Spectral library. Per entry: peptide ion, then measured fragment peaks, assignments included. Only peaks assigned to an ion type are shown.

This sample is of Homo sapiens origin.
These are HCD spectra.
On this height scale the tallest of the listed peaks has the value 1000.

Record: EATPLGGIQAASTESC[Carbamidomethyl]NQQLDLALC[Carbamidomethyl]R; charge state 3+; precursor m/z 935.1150
228.1331[88] <int(LGG)>
300.1534[86] <int(DLA)>
335.1471[524] <y2>
448.2306[919] <y3>
519.2695[1000] <y4>
632.3536[701] <y5>
721.3857[425] <b8-H2O>
739.3867[170] <b8>
747.3802[826] <y6>
860.4685[975] <y7>
920.4653[221] <b10-H2O>
938.4876[200] <b10>
988.5219[580] <y8>
1009.5353[171] <b11>
1079.5546[136] <b12-NH3>
1096.5453[156] <b12>
1116.5861[180] <y9>
1230.6169[419] <y10>
Estimated confidence: 0.99

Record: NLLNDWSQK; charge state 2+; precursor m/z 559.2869
129.1028[75] <y1-H2O>
130.0868[47] <y1-NH3>
147.1133[66] <y1>
159.0921[77] <W immonium>
200.1400[1000] <a2>
211.1083[41] <b2-NH3>
216.0986[38] <int(SQ)>
228.1350[247] <b2>
230.0782[26] <int(ND)>
257.1612[52] <y2-H2O>
258.1456[84] <y2-NH3>
274.1200[24] <int(WS)>
275.1720[59] <y2>
302.1136[28] <int(DW)>
323.2087[66] <b3-H2O>
324.1906[48] <b3-NH3>
341.2193[215] <b3>
343.1626[55] <int(LND)>
345.1780[16] <y3-NH3>
362.2044[198] <y3>
416.1575[73] <int(NDW)>
503.1906[25] <int(NDWS)>
529.2401[16] <int(LNDW)>
530.2753[34] <y4-H2O>
531.2608[24] <y4-NH3>
548.2847[229] <y4>
663.3123[108] <y5>
760.3292[79] <y6-NH3>
777.3547[325] <y6>
872.4290[16] <y7-H2O>
873.4122[46] <y7-NH3>
890.4390[407] <y7>
Estimated confidence: 0.99

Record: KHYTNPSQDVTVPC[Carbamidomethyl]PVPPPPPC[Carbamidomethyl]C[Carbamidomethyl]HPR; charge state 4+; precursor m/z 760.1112
230.0949[227] <int(PC[Carbamidomethyl]-CO)>
258.0894[611] <int(PC[Carbamidomethyl])>
266.1617[43] <b2>
272.1709[44] <y2>
313.1484[33] <int(TNP)>
355.1416[74] <int(PC[Carbamidomethyl]P)>
357.1578[95] <int(VPC[Carbamidomethyl])>
413.6746[75] <y6++>
428.1744[102] <int(PSQD)>
429.2273[31] <b3>
454.2096[445] <int(VPC[Carbamidomethyl]P)>
462.2002[323] <y7++>
469.7260[30] <b8-H2O++>
510.7267[560] <y8++>
527.2469[43] <int(PSQDV)>
530.2708[30] <b4>
536.2434[149] <b9++>
551.2623[110] <int(PC[Carbamidomethyl]PVP)>
559.2526[374] <y9++>
585.7789[80] <b10++>
607.7788[718] <y10++>
636.3015[147] <b11++>
644.3120[124] <b5>
676.8304[211] <b12-H2O++>
685.8351[173] <b12++>
814.3770[62] <b14++>
814.8760[74] <b14++ isotope>
826.3384[265] <y6>
834.3798[35] <y14++>
906.3746[29] <y7-NH3>
912.4398[33] <b16++>
923.3934[371] <y7>
956.4470[40] <b8>
1003.4178[44] <y8-NH3>
1020.4453[517] <y8>
1071.4810[100] <b9>
1117.4974[342] <y9>
1170.5461[71] <b10>
1197.5240[37] <y10-NH3>
1214.5509[1000] <y10>
1253.5859[109] <b11-H2O>
1271.5975[88] <b11>
1342.6692[32] <a12>
1352.6530[111] <b12-H2O>
1370.6642[392] <b12>
1410.6703[70] <y12>
Estimated confidence: 0.99

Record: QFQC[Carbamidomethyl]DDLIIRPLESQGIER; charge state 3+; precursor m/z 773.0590
175.1184[121] <y1>
199.1794[125] <int(LI-CO)>
227.1743[137] <int(LI)>
248.1382[198] <a2>
258.1222[136] <b2-H2O>
259.1066[151] <b2-NH3>
276.1316[146] <b2>
387.1629[284] <b3-NH3>
391.0901[118] <int(C[Carbamidomethyl]DD)>
404.1923[73] <b3>
592.8209[225] <y10++>
649.3608[488] <y11++>
685.3223[83] <b11-NH3++>
689.3491[135] <y6>
705.9082[303] <y12++>
762.4510[417] <y13++>
767.0526[1000] <p-H2O+++>
776.2646[46] <b6-H2O>
777.2507[176] <b6-NH3>
819.9589[352] <y14++>
877.4728[412] <y15++>
948.9760[85] <y16-NH3++>
957.4894[900] <y16++>
1012.5192[46] <y17-H2O++>
1013.0105[381] <y17-NH3++>
1021.5162[381] <y17++>
1028.5258[227] <y9>
Estimated confidence: 0.99

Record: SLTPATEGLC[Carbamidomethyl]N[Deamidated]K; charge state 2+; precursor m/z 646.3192
102.0560[46] <E immonium>
129.1033[180] <y1-H2O>
130.0873[276] <y1-NH3>
133.0440[327] <C(cam) immonium>
141.1031[201] <int(PA-CO)>
147.1138[183] <y1>
169.0982[219] <int(PA)>
171.1139[87] <int(GL)>
173.1296[1000] <a2>
181.0981[63] <int(TP-H2O)>
199.1090[90] <int(TP)>
201.1247[975] <b2>
215.1407[103] <int(LT)>
252.1358[132] <int(TPA-H2O)>
262.1407[63] <y2>
270.1464[102] <int(TPA)>
302.1728[284] <b3>
422.1732[184] <y3>
486.7297[240] <y9-H2O++>
495.7350[669] <y9++>
535.2565[46] <y4>
537.2576[183] <y10-H2O++>
546.2614[251] <y10++>
592.2797[254] <y5>
637.3108[52] <p-H2O++>
637.8140[57] <p-H2O++ isotope>
721.3231[125] <y6>
822.3712[392] <y7>
893.4086[240] <y8>
990.4618[684] <y9>
Estimated confidence: 0.99

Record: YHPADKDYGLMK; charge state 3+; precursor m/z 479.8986
104.0528[143] <M immonium>
110.0713[520] <H immonium>
129.1019[1000] <y1-H2O>
130.0859[508] <y1-NH3>
136.0753[898] <Y immonium>
147.1123[766] <y1>
273.1337[363] <a2>
278.1517[149] <y2>
301.1286[984] <b2>
306.1550[150] <int(HPA)>
448.2567[92] <y4>
527.2439[78] <int(PADKD)>
569.2822[516] <y10++>
611.3220[137] <y5>
726.3445[98] <y6>
969.4661[113] <y8>
1040.5061[83] <y9>
Estimated confidence: 0.99